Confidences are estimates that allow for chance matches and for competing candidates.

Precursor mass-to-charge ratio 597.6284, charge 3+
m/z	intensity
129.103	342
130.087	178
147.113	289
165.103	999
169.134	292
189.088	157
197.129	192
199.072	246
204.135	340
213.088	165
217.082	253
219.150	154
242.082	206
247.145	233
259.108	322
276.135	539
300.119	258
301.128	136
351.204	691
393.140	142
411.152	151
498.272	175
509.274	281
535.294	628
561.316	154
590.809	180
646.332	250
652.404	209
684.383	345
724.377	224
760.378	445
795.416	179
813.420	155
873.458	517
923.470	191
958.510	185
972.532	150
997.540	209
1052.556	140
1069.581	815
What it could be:
  FQETSEPVLNHYAQK, probability 99%
PTMs: none
Formula: C80H119N21O26
Theoretical neutral mass: 1789.8635 Da
Mass error: -0.1 ppm
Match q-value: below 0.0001
Fragment annotation: y(1) 147.113; y(4) 509.274; y(5) 646.332; y(6) 760.378; y(7) 873.458; y(8) 972.532; y(9) 1069.581; y(9)++ 535.294; b(2) 276.135; y(1)-H2O 129.103; y(1)-NH3 130.087; y(9)-NH3 1052.556; y(10)-H2O++ 590.809; b(2)-NH3 259.108; internal PV-CO 169.134; internal TS 189.088; internal PV 197.129; internal SE-H2O 199.072; internal SE 217.082; internal HY 301.128; internal PVLNH 561.316; internal PVLNHY 724.377

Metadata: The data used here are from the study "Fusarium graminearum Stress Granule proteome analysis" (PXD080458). The material is from Fusarium graminearum. Conditions of this sample: extract: stress granule-enriched fraction. Protein cleavage by trypsin. Tandem mass spectra were obtained on Q Exactive.